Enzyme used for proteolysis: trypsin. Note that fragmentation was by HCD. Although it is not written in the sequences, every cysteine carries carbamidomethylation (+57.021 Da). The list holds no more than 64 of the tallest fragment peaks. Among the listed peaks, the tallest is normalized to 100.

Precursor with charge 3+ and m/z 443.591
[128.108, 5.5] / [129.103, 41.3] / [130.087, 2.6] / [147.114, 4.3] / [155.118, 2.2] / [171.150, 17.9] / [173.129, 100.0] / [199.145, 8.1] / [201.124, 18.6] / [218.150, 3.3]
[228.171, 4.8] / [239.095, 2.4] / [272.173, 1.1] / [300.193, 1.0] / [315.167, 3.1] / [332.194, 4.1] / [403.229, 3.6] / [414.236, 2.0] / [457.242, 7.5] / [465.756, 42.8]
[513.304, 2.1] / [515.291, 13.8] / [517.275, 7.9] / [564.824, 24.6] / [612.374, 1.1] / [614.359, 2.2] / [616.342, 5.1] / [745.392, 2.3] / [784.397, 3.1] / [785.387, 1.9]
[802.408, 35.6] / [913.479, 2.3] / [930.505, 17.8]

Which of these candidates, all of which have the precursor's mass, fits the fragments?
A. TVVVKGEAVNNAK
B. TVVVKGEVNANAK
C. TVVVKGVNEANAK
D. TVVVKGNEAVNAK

Option B, TVVVKGEVNANAK. How many b and y ions match? 13 for A, 15 for B, 13 for C and 13 for D.

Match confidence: 99%
Assignments: 129.10 y1-H2O, 130.09 y1-NH3, 147.11 y1, 171.15 int. VV-CO, 173.13 a2, 199.15 int. VV, 201.12 b2, 218.15 y2, 228.17 int. VK, 300.19 b3, 315.17 y3-NH3, 332.19 y3, 403.23 y4, 414.24 int. VKGE, 457.24 y9-NH3^2, 465.76 y9^2, 515.29 y10^2, 517.28 y5, 564.82 y11^2, 614.36 y12^2, 616.34 y6, 745.39 y7, 784.40 y8-H2O, 785.39 y8-NH3, 802.41 y8, 913.48 y9-NH3, 930.51 y9